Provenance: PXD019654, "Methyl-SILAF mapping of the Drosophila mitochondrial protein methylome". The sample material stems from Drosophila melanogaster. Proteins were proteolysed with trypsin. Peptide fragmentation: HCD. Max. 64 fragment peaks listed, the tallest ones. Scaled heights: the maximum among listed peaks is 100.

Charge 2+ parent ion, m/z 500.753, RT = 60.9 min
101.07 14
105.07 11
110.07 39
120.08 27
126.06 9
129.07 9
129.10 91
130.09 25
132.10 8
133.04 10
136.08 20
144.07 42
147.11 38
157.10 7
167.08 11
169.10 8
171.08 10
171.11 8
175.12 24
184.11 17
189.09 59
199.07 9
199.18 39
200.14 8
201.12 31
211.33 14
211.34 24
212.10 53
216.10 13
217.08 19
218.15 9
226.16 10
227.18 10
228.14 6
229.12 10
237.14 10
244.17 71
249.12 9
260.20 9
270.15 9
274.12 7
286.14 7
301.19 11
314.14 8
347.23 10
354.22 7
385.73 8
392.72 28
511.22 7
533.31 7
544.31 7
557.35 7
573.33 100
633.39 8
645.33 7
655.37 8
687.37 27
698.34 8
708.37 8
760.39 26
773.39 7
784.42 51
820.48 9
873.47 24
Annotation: 147.11 -> y1, 260.20 -> y2, 347.23 -> y3, 573.33 -> y5, 687.37 -> y6, 784.42 -> y7, 392.72 -> y7++, 217.08 -> b2, 314.14 -> b3, 129.10 -> y1-H2O, 130.09 -> y1-NH3, 199.07 -> b2-H2O, 189.09 -> a2, 286.14 -> a3
Proposed peptide: DTPNPESLK
Conf.: 99%
Modifications: none
Formula: C42H69N11O17
Intensity explained: 39%
Protein match: NFU1 iron-sulfur cluster scaffold homolog, mitochondrial (CG32500, Q8SY96)
Protein positions: 73-81
Termini: one end was not made by the enzyme